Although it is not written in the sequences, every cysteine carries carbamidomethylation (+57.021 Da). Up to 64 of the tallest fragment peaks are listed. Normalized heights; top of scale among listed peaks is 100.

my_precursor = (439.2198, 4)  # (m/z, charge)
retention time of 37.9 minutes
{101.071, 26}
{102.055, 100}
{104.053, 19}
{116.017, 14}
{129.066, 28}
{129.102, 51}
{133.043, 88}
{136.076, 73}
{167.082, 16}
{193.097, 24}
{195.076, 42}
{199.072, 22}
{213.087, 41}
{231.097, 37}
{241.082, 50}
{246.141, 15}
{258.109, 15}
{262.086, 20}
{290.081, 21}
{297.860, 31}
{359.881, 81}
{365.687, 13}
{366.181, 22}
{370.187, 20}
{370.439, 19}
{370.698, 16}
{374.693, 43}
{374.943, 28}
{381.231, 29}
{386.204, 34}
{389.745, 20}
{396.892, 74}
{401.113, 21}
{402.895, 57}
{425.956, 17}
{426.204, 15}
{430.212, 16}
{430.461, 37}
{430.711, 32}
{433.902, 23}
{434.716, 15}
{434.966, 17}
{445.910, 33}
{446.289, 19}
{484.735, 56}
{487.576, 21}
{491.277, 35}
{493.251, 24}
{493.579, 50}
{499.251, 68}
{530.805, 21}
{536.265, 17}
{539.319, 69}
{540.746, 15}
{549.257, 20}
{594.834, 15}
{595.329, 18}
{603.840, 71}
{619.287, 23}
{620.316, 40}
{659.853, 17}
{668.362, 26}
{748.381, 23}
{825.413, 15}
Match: KEQLGTEGYQEMGRK, probable, 90%
Theoretical neutral mass: 1752.8465 Da
Precursor error: +2.1 ppm
Share of listed intensity explained: 32%
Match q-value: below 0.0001
Residues whose order the peaks leave open: K1-Q3, L4-T6, G8-Y9, M12-K15
Ion assignments:
m/z 101.07: Q immonium
m/z 102.06: E immonium
m/z 104.05: M immonium
m/z 129.10: y1-H2O
m/z 136.08: Y immonium
m/z 246.14: y4 2+
m/z 365.69: y6-H2O 2+
m/z 366.18: y6-NH3 2+
m/z 374.69: y6 2+
m/z 386.20: b3
m/z 434.72: prec-H2O 4+
m/z 434.97: prec-NH3 4+
m/z 484.74: y8 2+
m/z 491.28: y4
m/z 540.75: y9-NH3 2+
m/z 549.26: y9 2+
m/z 619.29: y11-H2O 2+
m/z 620.32: y5
m/z 748.38: y6
m/z 825.41: b8-H2O

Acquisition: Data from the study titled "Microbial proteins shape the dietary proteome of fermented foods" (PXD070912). Bead-beating lysis in 5% SDS, S-Trap digestion with trypsin, 1 µg peptides on 75 cm PepMap C18 nanoLC, 140 min gradient, Orbitrap Exploris 480 DDA top-15. Sample conditions: material: tempeh; extract: SDS lysate, S-Trap tryptic peptides. Enzymatic digestion was performed using trypsin. Fragmentation: HCD; instrument: Orbitrap Exploris 480.